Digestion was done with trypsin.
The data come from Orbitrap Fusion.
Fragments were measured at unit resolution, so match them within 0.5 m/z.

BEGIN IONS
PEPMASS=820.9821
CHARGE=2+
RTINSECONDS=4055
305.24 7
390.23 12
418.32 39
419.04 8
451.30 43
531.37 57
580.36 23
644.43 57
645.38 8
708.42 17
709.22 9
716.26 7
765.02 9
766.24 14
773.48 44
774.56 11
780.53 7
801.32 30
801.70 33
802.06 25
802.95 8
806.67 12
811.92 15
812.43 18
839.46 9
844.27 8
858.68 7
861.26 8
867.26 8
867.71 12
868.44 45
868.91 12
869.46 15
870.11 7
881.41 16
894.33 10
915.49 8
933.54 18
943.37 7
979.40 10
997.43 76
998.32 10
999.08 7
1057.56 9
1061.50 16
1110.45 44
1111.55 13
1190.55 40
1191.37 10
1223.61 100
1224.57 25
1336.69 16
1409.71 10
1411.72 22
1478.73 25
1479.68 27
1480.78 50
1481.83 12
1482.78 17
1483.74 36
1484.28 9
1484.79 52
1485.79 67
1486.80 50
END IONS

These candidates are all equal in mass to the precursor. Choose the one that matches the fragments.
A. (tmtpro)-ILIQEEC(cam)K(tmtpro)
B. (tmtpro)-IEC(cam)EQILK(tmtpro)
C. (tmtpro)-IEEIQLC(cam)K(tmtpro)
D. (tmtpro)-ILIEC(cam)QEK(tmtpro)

Choose D, (tmtpro)-ILIEC(cam)QEK(tmtpro).

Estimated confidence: 0.99
Marked peaks: y7 (1223.61) | y5 (997.43) | b2 (531.37) | b3 (644.43) | y4 (868.44) | y6 (1110.45) | b4 (773.48) | y1 (451.30) | b7 (1190.55) | b1 (418.32) | y7+i (1224.57) | y2 (580.36) | b5 (933.54) | y3 (708.42) | b6 (1061.50) | precursor-H2O^2 (811.92) | y6+i (1111.55) | a1 (390.23) | b4+i (774.56) | y5-H2O (979.40) | y5+i (998.32) | b7+i (1191.37) | y3+i (709.22) | b3+i (645.38) | b5-H2O (915.49)